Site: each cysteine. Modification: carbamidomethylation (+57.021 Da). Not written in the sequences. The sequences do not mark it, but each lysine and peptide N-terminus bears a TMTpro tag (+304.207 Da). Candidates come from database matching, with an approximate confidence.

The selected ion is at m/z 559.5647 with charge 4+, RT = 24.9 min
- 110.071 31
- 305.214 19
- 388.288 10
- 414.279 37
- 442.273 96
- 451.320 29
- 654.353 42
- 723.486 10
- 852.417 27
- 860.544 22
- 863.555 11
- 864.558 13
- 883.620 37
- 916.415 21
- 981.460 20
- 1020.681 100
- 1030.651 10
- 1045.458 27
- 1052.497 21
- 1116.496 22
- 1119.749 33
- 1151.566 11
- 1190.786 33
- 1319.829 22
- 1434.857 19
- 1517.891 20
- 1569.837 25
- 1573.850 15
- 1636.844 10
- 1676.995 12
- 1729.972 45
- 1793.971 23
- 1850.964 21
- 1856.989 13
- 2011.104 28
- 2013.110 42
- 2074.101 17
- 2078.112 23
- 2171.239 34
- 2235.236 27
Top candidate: HPDM[+15.9949]DEAVHKK
Est. probability: 0.99
Could also be: n/a
Monoisotopic mass: 2234.2299 Da | Precursor mass error: -0.1 ppm | Matched intensity: 71% | Backbone bonds with an ion: 9 of 10 | Protein's organism: Rattus norvegicus | Observed mass: 2234.230 Da | Order not fixed by the main ion series: P2-D3
Fragment assignments: {"1020.681": "y3", "442.273": "b1", "1729.972": "y10-CH4SO", "654.353": "b3", "883.620": "y2", "414.279": "a1", "1119.749": "y4", "1190.786": "y5", "110.071": "imm(H)", "451.320": "y1", "2235.236": "precursor", "852.417": "b5-CH4SO", "1045.458": "b6", "1793.971": "y10", "1319.829": "y6", "1116.496": "b7", "1052.497": "b7-CH4SO", "916.415": "b5", "981.460": "b6-CH4SO", "1517.891": "y8-CH4SO", "305.214": "tag ion", "1434.857": "y7", "1151.566": "b8-CH4SO"}

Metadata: The sample originates from Rattus norvegicus. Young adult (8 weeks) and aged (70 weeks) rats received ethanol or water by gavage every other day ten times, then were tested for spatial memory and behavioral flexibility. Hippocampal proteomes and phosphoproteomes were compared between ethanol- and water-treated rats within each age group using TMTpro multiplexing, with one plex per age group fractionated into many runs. Recorded for this sample: material: hippocampus; time: aged (70 weeks old at start); tmt mix: ethanol gavage and water gavage rats; fraction: 23. Proteins were subjected to digestion with trypsin. Instrument = Q Exactive HF.